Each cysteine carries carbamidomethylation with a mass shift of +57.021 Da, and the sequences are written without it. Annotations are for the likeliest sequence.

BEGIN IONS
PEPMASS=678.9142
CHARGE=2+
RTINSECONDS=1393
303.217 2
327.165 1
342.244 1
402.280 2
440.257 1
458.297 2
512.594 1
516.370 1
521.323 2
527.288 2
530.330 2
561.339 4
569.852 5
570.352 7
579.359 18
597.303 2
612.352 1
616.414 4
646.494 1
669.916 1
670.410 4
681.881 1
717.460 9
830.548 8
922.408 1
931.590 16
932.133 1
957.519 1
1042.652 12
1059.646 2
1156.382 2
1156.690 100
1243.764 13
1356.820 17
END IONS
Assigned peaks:
y2 +KR 303.217
y3 +V 402.280
y5 +TI 616.414
y6 +T 717.460
y7 +L 830.548
y8 +T 931.590
y9 +Q 1059.646
y9^2 530.330
y10 +P 1156.690
b5 527.288
y9-18^2 521.323
y10-18^2 569.852
y10-17^2 570.352
prec-18^2 669.916
prec-17^2 670.410
prec 1356.820
int PQT 327.165
Interpretation: LSPQTLTTIVKR [almost certain, 99%]
Modified residues: none
Formula: C60H109N17O18
Cleavages seen: 8 of 11
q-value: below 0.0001
Source protein: Grancalcin (GCA, P28676)
Location: 155-166
Organism: Homo sapiens
Order not shown by the fragments: L1-S2, T8-I9, K11-R12

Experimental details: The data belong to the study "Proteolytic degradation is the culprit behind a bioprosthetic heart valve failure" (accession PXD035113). The sample material stems from Homo sapiens. The study asks which factors drive structural valve deterioration of bioprosthetic heart valves fixed with ethylene glycol diglycidyl ether (EGDE) instead of glutaraldehyde. Proteomes of EGDE-treated bioprosthetic valves explanted because of structural valve deterioration were compared with native aortic valves excised for calcific aortic valve disease. Peptides were produced with trypsin as the protease. Acquisition was done on maXis.